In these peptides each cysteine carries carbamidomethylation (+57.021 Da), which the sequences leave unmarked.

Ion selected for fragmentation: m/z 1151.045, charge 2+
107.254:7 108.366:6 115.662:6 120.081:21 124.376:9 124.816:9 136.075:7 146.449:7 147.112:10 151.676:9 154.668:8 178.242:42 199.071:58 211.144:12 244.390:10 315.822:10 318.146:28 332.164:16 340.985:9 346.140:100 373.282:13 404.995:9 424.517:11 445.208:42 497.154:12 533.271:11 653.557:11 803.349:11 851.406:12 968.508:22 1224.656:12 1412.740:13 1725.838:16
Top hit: [+26.0157]-DGFVMGEGAGCLILEELEHAK
Reliability: 0.40
Other possibilities: something unlisted 0.60
Measured neutral mass: 2300.075 Da
Annotation:
ion	m/z
immonium F	120.081
y1+	147.112
b2+	199.071
a3+	318.146
b3+	346.140
b4+	445.208
y8+	968.508
y16+	1725.838

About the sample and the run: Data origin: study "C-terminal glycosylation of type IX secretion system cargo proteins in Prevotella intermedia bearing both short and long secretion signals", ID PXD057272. The biological source of the sample is Prevotella intermedia ATCC 25611 = DSM 20706. Sample conditions: strain: ATCC 25611; medium: brain-heart infusion and tryptic soy broth with hemin, vitamin K and cysteine; time: 24 h growth. Digestion: trypsin. Instrument: Orbitrap Fusion Lumos.